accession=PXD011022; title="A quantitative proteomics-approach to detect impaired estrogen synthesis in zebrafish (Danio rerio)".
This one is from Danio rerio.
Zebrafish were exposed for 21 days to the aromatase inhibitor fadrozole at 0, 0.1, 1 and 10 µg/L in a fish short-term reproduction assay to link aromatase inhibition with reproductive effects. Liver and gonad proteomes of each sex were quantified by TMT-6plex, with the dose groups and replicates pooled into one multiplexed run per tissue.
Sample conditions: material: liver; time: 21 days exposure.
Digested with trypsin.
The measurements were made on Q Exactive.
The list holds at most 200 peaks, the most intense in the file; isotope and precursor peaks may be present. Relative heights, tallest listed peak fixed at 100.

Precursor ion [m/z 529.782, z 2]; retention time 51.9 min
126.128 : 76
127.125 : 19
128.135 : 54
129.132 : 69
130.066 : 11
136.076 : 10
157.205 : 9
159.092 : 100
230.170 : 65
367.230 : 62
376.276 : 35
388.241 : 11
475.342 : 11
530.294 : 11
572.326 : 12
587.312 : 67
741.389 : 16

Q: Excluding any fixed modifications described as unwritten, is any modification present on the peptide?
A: Yes (a TMT 6/10/11-plex tag on the N-terminus).

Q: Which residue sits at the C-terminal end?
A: Leucine or isoleucine, written L/I.

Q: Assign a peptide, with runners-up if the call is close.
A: (tmt)-HYGPGWL, probability 90%

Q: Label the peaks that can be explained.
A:
immonium W	159.092
tag reporter	126.128
tag reporter	129.132
b3	587.312
tag ion	230.170
b1	367.230
tag reporter	128.135
tag reporter	127.125
b5	741.389
immonium Y	136.076